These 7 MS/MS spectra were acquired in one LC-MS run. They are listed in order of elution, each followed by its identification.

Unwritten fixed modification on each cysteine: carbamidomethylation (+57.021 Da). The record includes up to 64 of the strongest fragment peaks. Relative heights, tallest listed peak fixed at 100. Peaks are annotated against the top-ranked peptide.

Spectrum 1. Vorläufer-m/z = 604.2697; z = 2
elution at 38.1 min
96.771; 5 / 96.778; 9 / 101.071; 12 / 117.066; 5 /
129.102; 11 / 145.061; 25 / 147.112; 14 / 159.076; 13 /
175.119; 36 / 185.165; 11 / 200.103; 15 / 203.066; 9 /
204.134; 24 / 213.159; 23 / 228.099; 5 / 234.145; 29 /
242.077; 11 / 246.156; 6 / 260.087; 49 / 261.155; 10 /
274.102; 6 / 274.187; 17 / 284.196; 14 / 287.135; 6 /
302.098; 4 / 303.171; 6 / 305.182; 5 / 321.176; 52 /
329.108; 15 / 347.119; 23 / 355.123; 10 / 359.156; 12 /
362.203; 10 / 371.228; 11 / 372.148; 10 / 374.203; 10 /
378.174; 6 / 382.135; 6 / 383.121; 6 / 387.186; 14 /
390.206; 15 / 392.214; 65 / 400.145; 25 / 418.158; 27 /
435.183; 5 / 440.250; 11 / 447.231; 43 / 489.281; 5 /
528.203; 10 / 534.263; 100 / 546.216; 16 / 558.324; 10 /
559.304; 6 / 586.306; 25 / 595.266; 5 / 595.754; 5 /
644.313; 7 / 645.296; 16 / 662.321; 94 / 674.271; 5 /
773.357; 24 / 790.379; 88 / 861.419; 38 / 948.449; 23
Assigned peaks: 101.071 is immonium Q, 117.066 is a(2), 145.061 is b(2), 159.076 is internal SA, 175.119 is y(1), 200.103 is internal AQ, 203.066 is internal DS, 242.077 is b(3)-H2O, 260.087 is b(3), 274.102 is internal DSA, 287.135 is internal SAQ, 329.108 is b(4)-H2O, 347.119 is b(4), 390.206 is y(3), 400.145 is b(5)-H2O, 418.158 is b(5), 447.231 is y(4), 528.203 is b(6)-H2O, 534.263 is y(5), 546.216 is b(6), 595.266 is precursor-H2O^2, 595.754 is precursor-NH3^2, 644.313 is y(6)-H2O, 645.296 is y(6)-NH3, 662.321 is y(6), 674.271 is b(7), 773.357 is y(7)-NH3, 790.379 is y(7), 861.419 is y(8), 948.449 is y(9)
Top hit: SGDSAQQSGSQR [0.99]
Error: +1.9 ppm | Matched intensity: 62% | Residues whose order the peaks leave open: S1-G2, S10-Q11

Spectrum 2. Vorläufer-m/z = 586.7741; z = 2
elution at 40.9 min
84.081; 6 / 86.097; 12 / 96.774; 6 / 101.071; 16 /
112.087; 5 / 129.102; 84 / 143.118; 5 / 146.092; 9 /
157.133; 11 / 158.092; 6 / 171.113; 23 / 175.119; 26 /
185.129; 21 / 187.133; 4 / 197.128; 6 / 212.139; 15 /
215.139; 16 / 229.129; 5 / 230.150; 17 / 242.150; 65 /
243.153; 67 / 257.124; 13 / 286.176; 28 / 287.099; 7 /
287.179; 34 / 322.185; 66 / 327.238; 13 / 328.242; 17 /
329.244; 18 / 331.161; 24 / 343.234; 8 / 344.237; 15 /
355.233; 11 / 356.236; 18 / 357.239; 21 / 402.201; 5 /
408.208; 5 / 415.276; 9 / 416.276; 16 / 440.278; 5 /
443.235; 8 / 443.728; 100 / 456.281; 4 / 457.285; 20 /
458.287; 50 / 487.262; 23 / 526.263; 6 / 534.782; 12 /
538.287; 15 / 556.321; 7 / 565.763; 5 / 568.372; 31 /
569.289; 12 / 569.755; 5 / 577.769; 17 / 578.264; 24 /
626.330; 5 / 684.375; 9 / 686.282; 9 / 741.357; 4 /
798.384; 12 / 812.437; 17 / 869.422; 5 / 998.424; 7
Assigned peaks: 112.087 is immonium R-NH3, 158.092 is y(1)-NH3, 175.119 is y(1), 229.129 is y(2)-NH3, 287.099 is b(4), 322.185 is y(6)^2, 408.208 is y(8)^2, 443.728 is y(9)^2, 487.262 is y(5), 577.769 is precursor-H2O^2, 578.264 is precursor-NH3^2, 626.330 is y(6)-NH3, 686.282 is b(8), 741.357 is y(7)-NH3, 798.384 is y(8)-NH3, 869.422 is y(9)-NH3, 998.424 is b(12)
Top hit: GGGDAGDRPSGAR [0.90]
Error: +0.5 ppm | Matched intensity: 28% | Residues whose order the peaks leave open: G1-D4, G6-D7, P9-A12

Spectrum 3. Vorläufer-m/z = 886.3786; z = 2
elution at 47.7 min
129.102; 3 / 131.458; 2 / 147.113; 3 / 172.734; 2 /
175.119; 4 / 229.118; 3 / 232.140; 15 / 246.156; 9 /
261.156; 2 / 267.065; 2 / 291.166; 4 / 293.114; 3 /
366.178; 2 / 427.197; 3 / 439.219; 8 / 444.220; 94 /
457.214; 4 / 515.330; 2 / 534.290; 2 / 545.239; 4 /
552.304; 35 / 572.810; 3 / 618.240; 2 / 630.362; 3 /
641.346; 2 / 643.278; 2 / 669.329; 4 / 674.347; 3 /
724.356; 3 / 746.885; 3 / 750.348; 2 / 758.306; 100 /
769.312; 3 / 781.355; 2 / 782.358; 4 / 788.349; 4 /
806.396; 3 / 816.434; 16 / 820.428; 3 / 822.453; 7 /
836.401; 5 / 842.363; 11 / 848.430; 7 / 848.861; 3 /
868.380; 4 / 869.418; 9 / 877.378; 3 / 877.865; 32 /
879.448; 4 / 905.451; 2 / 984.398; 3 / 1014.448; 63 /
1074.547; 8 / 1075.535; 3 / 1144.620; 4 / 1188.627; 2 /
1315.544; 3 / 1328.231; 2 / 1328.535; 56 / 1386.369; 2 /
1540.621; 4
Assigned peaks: 232.140 is y(2), 427.197 is y(4)-NH3, 444.220 is y(4), 457.214 is b(4), 643.278 is b(6), 758.306 is b(7), 788.349 is y(7), 848.861 is b(15)^2, 877.378 is precursor-H2O^2, 877.865 is precursor-NH3^2, 984.398 is b(9), 1014.448 is y(9), 1315.544 is y(12), 1328.535 is b(12), 1540.621 is b(14)
Top hit: NRGEGEDPEQTDPDRG [0.90]
Error: +1.2 ppm | Matched intensity: 65% | Residues whose order the peaks leave open: N1-E4, G5-E6, P8-E9, Q10-D12, P13-D14

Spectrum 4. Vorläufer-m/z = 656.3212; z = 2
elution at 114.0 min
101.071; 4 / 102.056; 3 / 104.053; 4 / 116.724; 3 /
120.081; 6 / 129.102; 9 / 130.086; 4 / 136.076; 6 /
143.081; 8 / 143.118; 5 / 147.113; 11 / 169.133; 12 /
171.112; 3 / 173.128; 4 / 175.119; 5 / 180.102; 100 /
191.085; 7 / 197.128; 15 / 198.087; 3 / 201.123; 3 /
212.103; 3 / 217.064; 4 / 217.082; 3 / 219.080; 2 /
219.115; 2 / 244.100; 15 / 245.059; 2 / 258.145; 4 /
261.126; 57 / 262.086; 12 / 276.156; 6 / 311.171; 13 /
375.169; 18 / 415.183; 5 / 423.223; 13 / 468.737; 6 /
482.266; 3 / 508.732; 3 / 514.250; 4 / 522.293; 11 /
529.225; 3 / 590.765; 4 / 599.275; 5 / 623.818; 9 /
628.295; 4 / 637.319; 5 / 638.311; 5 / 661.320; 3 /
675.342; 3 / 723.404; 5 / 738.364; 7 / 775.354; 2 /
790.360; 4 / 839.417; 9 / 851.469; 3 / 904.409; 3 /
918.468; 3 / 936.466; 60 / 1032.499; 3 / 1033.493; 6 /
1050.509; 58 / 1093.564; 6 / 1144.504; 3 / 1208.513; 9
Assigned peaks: 102.056 is immonium E, 104.053 is immonium M, 120.081 is immonium F, 129.102 is y(1)-H2O, 130.086 is y(1)-NH3, 147.113 is y(1), 197.128 is b(2)-CH4SO, 212.103 is internal NP, 217.082 is internal TD, 258.145 is y(2)-H2O, 261.126 is b(2), 262.086 is internal M(+15.99)N, 276.156 is y(2), 311.171 is b(3)-CH4SO, 375.169 is b(3), 415.183 is internal PTTD, 423.223 is y(3), 468.737 is y(8)^2, 514.250 is internal PTTDV, 522.293 is y(4), 590.765 is y(10)-NH3^2, 599.275 is y(10)^2, 623.818 is precursor-CH4SO^2, 637.319 is y(5), 661.320 is internal PTTDVF, 738.364 is y(6), 839.417 is y(7), 936.466 is y(8), 1032.499 is y(9)-H2O, 1050.509 is y(9)
Top hit: LM(+15.99)NPTTDVFEK isolated at M+1 [0.90]
Matched intensity: 59% | Residues whose order the peaks leave open: none

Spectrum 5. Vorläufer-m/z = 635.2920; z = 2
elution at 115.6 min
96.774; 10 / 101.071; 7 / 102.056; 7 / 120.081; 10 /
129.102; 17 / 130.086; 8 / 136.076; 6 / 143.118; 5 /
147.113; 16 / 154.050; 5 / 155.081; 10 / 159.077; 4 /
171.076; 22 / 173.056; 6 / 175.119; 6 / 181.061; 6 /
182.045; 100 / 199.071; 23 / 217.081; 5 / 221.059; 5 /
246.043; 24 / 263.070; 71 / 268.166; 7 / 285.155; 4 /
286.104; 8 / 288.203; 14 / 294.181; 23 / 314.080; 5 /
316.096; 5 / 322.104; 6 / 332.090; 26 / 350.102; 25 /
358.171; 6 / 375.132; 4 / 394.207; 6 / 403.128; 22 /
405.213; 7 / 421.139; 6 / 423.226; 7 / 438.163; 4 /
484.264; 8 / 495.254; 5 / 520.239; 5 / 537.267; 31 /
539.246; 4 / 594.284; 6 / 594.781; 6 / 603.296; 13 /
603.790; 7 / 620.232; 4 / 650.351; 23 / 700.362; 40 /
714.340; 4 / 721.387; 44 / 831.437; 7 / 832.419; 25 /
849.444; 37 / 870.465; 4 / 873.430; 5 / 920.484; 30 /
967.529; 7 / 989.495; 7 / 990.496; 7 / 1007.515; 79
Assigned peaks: 101.071 is immonium Q, 102.056 is immonium E, 120.081 is immonium F, 129.102 is y(1)-H2O, 130.086 is y(1)-NH3, 147.113 is y(1), 159.077 is internal SA, 199.071 is b(2)-CH4SO, 263.070 is b(2), 286.104 is b(3)-CH4SO, 294.181 is y(2), 322.104 is a(3), 332.090 is b(3)-H2O, 350.102 is b(3), 358.171 is internal SAQA, 403.128 is b(4)-H2O, 405.213 is y(3)-H2O, 421.139 is b(4), 423.226 is y(3), 495.254 is y(9)-H2O^2, 520.239 is y(4)-NH3, 537.267 is y(4), 603.296 is precursor-CH4SO^2, 620.232 is b(6), 650.351 is y(5), 721.387 is y(6), 831.437 is y(7)-H2O, 832.419 is y(7)-NH3, 849.444 is y(7), 920.484 is y(8), 990.496 is y(9)-NH3, 1007.515 is y(9)
Top hit: DM(+15.99)SAQALNEFK [0.99]
Error: -1.0 ppm | Matched intensity: 63% | Residues whose order the peaks leave open: D1-M2

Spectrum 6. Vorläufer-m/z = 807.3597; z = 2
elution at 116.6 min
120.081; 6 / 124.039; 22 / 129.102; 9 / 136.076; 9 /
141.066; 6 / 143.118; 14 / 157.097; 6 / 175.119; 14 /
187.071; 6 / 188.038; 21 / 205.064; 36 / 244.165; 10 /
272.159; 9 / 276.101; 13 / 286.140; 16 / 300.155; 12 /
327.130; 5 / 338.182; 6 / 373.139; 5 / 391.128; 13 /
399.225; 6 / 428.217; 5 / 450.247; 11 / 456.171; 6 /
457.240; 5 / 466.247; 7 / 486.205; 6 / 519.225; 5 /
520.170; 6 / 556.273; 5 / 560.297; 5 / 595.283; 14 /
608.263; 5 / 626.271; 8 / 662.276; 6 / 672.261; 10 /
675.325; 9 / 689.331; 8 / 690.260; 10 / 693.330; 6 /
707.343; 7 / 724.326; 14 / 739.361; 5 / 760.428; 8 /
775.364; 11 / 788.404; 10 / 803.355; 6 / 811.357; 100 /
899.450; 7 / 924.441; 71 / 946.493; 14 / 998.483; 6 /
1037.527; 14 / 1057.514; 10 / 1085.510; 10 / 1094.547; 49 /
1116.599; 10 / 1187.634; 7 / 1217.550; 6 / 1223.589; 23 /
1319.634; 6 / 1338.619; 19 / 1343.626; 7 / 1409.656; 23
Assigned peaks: 136.076 is immonium Y, 141.066 is b(2)-CH4SO, 175.119 is y(1), 187.071 is internal AD, 205.064 is b(2), 276.101 is b(3), 300.155 is internal EGL, 327.130 is b(4)-CH4SO, 338.182 is y(2), 391.128 is b(4), 456.171 is b(5)-CH4SO, 520.170 is b(5), 595.283 is y(4), 672.261 is b(7)-H2O, 724.326 is y(5), 739.361 is b(8)-CH4SO, 775.364 is a(8), 803.355 is b(8), 811.357 is y(6), 924.441 is y(7), 1037.527 is y(8), 1094.547 is y(9), 1223.589 is y(10), 1338.619 is y(11), 1409.656 is y(12)
Top hit: GM(+15.99)ADEGLISEEQYR [0.99]
Error: +0.6 ppm | Matched intensity: 60% | Residues whose order the peaks leave open: G1-M2, E11-Q12

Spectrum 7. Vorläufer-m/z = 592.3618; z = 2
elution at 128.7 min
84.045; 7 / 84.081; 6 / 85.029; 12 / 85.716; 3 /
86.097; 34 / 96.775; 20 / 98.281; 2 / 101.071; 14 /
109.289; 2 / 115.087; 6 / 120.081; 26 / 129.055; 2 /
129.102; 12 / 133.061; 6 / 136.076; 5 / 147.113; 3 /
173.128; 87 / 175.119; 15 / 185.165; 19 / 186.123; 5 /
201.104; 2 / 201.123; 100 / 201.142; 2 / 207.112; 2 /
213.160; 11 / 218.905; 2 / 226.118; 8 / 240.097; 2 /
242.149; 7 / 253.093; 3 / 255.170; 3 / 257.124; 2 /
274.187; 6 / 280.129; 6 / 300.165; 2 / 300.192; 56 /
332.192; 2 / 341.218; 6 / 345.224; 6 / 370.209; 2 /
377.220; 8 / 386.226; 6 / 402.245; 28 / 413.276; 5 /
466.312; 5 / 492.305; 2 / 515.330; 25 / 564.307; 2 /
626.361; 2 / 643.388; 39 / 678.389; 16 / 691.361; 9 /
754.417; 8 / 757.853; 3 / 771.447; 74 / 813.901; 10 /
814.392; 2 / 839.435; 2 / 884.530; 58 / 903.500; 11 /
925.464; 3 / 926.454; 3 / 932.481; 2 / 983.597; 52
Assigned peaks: 84.045 is immonium Q-NH3, 86.097 is immonium L/I, 101.071 is immonium Q, 173.128 is a(2), 175.119 is y(1), 185.165 is internal VI-CO, 201.123 is b(2), 213.160 is internal VI, 242.149 is internal IQ, 257.124 is internal QQ, 274.187 is y(2), 300.192 is b(3), 341.218 is internal VIQ, 345.224 is y(3), 370.209 is internal IQQ, 386.226 is y(7)^2, 402.245 is y(4), 413.276 is b(4), 492.305 is y(9)^2, 515.330 is y(5), 626.361 is y(6)-NH3, 643.388 is y(6), 754.417 is y(7)-NH3, 771.447 is y(7), 884.530 is y(8), 983.597 is y(9)
Top hit: TVVIQQLGAVR [0.99]
Error: +0.5 ppm | Matched intensity: 75% | Residues whose order the peaks leave open: T1-V2

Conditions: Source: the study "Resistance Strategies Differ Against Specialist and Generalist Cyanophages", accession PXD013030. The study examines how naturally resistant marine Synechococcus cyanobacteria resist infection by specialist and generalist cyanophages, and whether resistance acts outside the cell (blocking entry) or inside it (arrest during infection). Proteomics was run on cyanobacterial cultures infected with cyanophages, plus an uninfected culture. The sample: organism: Synechococcus; treatment: cyanophage infection. The digest was prepared with trypsin. Fragmentation by HCD; spectra measured on Q Exactive.